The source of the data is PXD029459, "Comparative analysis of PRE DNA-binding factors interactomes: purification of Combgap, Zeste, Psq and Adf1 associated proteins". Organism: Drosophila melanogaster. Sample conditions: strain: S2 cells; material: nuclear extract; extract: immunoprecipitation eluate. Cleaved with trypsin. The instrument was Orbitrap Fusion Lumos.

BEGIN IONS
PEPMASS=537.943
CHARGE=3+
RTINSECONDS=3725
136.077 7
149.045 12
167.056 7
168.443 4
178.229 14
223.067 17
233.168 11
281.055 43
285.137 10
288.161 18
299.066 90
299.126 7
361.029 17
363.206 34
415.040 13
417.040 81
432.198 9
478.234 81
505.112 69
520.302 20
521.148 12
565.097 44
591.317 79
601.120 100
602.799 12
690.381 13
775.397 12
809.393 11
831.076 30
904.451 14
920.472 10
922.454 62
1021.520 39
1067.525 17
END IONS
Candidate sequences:
  LFFHFTEVLDTSR [0.99]
Formula: C76H110N18O21 | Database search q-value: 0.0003 | Measured neutral mass: 1610.807 Da | Order not fixed by the main ion series: L1-F3, T6-E7, T11-R13
Peak identities: y4 (478.234), y5 (591.317), b7 (922.454), b8 (1021.520), y3 (363.206), y9 (1067.525), b7-H2O (904.451), y6 (690.381), b6-H2O (775.397), y10^2 (602.799), a2 (233.168), y8 (920.472)